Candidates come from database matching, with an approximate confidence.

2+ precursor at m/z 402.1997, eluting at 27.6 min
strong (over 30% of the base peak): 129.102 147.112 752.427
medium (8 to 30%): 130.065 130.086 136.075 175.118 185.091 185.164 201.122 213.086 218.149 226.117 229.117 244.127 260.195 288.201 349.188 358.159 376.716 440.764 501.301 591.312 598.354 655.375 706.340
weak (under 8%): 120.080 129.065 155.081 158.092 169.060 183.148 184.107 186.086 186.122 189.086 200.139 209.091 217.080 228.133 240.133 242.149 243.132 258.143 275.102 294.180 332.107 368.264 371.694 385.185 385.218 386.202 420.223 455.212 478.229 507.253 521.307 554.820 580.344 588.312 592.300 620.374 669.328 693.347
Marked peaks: 147.112: y1 +K | 218.149: y2 +A | 349.188: y3 +M | 478.229: y4 +E | 591.312: y5 +I | 706.340: y6 +D | 213.086: b2 +PD | 455.212: b4 +IE | 129.102: y1-H2O | 130.086: y1-NH3 | 200.139: y2-H2O | 201.122: y2-NH3 | 185.091: a2 | 358.159: int(DIE)
Candidates:
- PDIEMAK (99%)
Modifications: none | Formula: C34H58N8O12S | Mass error: -5.8 ppm | Intensity explained: 39% | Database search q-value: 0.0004

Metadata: The sample originates from Mus musculus. Recorded for this sample: strain: C57BL/6J; material: quadriceps muscle; extract: multiplexed kinase inhibitor bead enrichment. Enzymatic digestion was performed using trypsin. For these measurements the instrument was Q Exactive HF and fragmentation was done by HCD.